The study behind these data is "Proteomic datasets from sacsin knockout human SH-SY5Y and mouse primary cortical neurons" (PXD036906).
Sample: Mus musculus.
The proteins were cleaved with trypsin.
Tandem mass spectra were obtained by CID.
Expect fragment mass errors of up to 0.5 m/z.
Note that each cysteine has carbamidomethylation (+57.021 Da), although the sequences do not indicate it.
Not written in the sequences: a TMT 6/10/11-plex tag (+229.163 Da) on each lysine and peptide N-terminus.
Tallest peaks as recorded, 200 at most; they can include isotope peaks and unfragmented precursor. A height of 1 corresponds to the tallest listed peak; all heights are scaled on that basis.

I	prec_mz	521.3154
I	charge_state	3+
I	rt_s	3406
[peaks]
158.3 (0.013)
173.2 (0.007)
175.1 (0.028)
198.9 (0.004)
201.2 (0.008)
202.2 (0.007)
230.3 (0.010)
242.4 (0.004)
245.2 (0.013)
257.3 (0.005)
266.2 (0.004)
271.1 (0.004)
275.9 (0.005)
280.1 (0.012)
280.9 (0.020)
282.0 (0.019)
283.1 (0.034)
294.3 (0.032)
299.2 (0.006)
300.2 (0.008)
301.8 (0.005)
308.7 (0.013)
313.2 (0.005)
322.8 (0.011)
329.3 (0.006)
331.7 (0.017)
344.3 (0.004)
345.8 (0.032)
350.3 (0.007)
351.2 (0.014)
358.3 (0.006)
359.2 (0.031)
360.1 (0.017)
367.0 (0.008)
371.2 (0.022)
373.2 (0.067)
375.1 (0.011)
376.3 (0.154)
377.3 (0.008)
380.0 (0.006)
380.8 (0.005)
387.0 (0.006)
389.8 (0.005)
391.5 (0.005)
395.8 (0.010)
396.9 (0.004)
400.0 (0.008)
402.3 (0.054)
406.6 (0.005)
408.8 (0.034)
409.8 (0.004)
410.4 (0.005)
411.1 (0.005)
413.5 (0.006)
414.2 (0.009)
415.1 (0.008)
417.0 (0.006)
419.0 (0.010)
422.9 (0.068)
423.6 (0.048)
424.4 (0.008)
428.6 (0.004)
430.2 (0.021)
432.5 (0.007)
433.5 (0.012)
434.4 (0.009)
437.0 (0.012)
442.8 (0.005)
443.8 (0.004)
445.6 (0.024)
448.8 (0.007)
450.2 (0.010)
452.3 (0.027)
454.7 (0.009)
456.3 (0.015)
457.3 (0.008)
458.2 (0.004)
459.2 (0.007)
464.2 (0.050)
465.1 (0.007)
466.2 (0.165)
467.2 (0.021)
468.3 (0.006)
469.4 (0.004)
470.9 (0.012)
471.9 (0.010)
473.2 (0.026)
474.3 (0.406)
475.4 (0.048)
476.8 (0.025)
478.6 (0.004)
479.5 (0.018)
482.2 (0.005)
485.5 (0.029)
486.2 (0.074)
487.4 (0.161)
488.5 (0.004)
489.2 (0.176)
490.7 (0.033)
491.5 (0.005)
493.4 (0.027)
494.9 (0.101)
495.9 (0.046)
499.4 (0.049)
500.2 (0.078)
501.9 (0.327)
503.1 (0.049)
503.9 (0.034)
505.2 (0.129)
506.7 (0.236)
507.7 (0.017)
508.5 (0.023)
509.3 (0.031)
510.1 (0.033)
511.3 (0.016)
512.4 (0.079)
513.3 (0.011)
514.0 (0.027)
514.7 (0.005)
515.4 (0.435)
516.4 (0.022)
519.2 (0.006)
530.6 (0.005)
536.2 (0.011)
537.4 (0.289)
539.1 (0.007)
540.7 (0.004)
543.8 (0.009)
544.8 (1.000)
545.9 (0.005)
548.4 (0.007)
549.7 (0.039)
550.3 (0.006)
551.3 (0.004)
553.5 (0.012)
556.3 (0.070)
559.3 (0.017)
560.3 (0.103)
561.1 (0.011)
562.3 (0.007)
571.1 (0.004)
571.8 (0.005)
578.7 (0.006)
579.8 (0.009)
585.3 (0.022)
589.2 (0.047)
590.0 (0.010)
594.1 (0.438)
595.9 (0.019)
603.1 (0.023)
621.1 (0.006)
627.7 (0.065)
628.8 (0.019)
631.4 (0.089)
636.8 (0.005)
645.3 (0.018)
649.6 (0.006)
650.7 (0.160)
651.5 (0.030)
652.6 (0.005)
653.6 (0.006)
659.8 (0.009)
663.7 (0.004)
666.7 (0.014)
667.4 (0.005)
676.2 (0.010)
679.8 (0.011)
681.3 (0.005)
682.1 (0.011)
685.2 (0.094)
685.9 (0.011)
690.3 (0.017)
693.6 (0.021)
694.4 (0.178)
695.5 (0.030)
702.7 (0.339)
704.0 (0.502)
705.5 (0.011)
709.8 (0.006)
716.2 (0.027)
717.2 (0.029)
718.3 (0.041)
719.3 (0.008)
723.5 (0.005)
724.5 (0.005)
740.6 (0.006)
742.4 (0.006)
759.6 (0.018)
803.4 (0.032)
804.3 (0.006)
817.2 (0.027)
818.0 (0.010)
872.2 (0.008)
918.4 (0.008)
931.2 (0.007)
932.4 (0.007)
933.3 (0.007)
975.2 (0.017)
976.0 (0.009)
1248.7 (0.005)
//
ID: KGTVEDVISR
How sure: almost certain, 99%
Monoisotopic mass: 1560.9241 Da; Error: +0.2 ppm; Intensity explained: 34%; Protein: NF-kappa-B-repressing factor (Nkrf, Q8BY02); Residues: 524-533; Residues whose order the peaks leave open: K1-V4
Assigned peaks:
ion	m/z
y1	175.1
y4	474.3
y6	718.3
b5²⁺	487.4
b6²⁺	544.8
b7²⁺	594.1
b8²⁺	650.7
b9²⁺	694.4
parent-H2O³⁺	515.4
y4 iso1	475.4
y6 iso1	719.3